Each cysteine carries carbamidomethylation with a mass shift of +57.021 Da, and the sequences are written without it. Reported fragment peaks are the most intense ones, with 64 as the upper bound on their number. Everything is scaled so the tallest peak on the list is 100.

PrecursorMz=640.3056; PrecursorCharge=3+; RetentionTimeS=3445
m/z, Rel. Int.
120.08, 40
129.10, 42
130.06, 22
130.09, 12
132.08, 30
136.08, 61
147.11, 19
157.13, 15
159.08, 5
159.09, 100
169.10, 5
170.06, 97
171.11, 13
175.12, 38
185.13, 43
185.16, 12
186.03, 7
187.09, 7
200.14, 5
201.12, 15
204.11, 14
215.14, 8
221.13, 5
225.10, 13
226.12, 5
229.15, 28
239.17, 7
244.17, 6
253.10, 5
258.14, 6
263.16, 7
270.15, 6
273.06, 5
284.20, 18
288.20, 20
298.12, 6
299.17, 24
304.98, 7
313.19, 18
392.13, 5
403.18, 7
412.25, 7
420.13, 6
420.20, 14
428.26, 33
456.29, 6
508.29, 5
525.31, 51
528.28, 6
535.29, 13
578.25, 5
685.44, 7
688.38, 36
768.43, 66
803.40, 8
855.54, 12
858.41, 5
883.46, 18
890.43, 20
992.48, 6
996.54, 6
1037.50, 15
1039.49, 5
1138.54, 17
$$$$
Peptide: WQEISHTFSDYPPGVR
Confidence in the match: 99%
Elemental formula: C88H123N23O26 | Precursor error: -3.1 ppm | Cleavages seen: 8 of 15 | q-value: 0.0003 | Protein match: F-box only protein 6 (Fbxo6, Q9QZN4) | Protein positions: 204-219 | Precursor neutral mass: 1917.895 Da | Order taken from the database: W1-H6, P13-V15
Assignments: 120.08 [imm F]; 136.08 [imm Y]; 159.09 [imm W]; 175.12 [y1]; 263.16 [y5^2+]; 298.12 [b2-17]; 428.26 [y4]; 508.29 [y5-17]; 525.31 [y5]; 688.38 [y6]; 803.40 [y7]; 858.41 [y15-17^2+]; 890.43 [y8]; 1037.50 [y9]; 1138.54 [y10]

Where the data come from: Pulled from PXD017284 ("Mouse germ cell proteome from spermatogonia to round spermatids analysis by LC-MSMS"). Organism(s): Mus musculus. The sample: material: male germ cells; fraction: fraction 3. The sample was digested using trypsin. Run on Q Exactive HF, fragmented with HCD.